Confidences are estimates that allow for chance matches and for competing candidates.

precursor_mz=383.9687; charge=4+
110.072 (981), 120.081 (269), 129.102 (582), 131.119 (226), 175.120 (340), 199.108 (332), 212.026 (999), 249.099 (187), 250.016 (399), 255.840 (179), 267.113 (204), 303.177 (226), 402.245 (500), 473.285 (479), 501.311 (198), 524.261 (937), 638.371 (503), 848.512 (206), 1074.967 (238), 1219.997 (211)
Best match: KAAEGIVPEHVLNR 0.90
Chemical formula: C67H113N21O20
Calculated mass: 1531.8471 Da
Intensity explained: 31%
Bond coverage: 4 of 13
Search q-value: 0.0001
Taxon: Bacillus subtilis
Observed mass: 1531.846 Da
Stretches of unproven order: K1-E9, L12-N13
Peak annotations: 110.072 immonium H; 638.371 y5+; 402.245 y3+; 175.120 y1+; 501.311 y4+

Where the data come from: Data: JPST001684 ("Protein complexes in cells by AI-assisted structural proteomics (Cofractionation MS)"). Source organism: Bacillus subtilis subsp. subtilis str. 168. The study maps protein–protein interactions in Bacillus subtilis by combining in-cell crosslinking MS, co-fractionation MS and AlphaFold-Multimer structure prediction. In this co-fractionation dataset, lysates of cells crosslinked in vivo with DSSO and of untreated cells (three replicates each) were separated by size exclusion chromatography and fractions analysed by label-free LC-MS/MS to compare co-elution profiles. Conditions of this sample: strain: 168. Peptides were generated by digestion with trypsin. The peptides were measured on Q Exactive.